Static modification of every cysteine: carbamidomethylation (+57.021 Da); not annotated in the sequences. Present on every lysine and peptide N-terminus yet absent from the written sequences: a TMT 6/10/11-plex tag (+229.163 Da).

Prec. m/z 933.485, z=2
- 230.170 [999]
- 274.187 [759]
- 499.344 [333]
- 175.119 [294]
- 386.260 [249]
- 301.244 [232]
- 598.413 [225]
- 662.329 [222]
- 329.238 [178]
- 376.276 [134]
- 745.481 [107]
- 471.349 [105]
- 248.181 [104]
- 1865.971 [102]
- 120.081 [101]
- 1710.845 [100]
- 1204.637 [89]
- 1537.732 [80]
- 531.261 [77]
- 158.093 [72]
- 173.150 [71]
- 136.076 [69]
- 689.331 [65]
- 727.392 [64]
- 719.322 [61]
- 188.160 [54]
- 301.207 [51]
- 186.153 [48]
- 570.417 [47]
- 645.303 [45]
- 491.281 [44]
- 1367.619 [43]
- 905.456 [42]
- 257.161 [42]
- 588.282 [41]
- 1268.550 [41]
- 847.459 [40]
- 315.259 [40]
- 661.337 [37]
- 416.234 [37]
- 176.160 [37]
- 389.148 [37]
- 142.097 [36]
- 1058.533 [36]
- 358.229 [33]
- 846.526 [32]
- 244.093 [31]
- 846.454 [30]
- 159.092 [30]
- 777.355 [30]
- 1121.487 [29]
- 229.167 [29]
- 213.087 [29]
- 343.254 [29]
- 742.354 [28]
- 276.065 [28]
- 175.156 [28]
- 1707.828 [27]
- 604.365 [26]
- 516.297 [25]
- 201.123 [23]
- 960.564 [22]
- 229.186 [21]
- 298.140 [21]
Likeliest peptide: VGLVFTNDDLCEVR
Chance of being right: 99%
PTMs: only the fixed ones; Formula: C78[13C]4H133N20[15N]O26S; Explained intensity: 66%; Bonds covered: 9 of 13; Residues whose order the peaks leave open: D8-E12
Interpreted peaks:
- 230.170 [999] (cleaved tag)
- 274.187 [759] (y2+)
- 499.344 [333] (b3+)
- 175.119 [294] (y1+)
- 386.260 [249] (b2+)
- 301.244 [232] (a1+)
- 598.413 [225] (b4+)
- 662.329 [222] (?)
- 329.238 [178] (b1+)
- 376.276 [134] (?)
- 745.481 [107] (b5+)
- 471.349 [105] (a3+)
- 248.181 [104] (?)
- 1865.971 [102] (parent+)
- 120.081 [101] (imm. F)
- 1710.845 [100] (?)
- 1204.637 [89] (?)
- 1537.732 [80] (y13+)
- 531.261 [77] (?)
- 158.093 [72] (y1-NH3+)
- 173.150 [71] (?)
- 136.076 [69] (?)
- 689.331 [65] (?)
- 727.392 [64] (?)
- 719.322 [61] (?)
- 188.160 [54] (?)
- 301.207 [51] (?)
- 186.153 [48] (?)
- 570.417 [47] (a4+)
- 645.303 [45] (?)
- 491.281 [44] (?)
- 1367.619 [43] (y11+)
- 905.456 [42] (?)
- 257.161 [42] (y2-NH3+)
- 588.282 [41] (?)
- 1268.550 [41] (y10+)
- 847.459 [40] (?)
- 315.259 [40] (?)
- 661.337 [37] (?)
- 416.234 [37] (?)
- 176.160 [37] (?)
- 389.148 [37] (int. DLC)
- 142.097 [36] (?)
- 1058.533 [36] (?)
- 358.229 [33] (?)
- 846.526 [32] (b6+)
- 244.093 [31] (?)
- 846.454 [30] (?)
- 159.092 [30] (?)
- 777.355 [30] (?)
- 1121.487 [29] (y9+)
- 229.167 [29] (?)
- 213.087 [29] (?)
- 343.254 [29] (?)
- 742.354 [28] (?)
- 276.065 [28] (?)
- 175.156 [28] (?)
- 1707.828 [27] (?)
- 604.365 [26] (?)
- 516.297 [25] (?)
- 201.123 [23] (?)
- 960.564 [22] (b7+)
- 229.186 [21] (?)
- 298.140 [21] (?)

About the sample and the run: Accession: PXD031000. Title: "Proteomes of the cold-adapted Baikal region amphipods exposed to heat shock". Conditions of this sample: organism: Eulimnogammarus verrucosus; material: whole body; mixed conditions: heat shock (24.6 °C, 24 h), control 6 °C before and after exposition, pooled reference. enzyme=trypsin. MS instrument: Q Exactive. Fragment peaks have been charge-reduced to 1+ wherever their charge could be determined.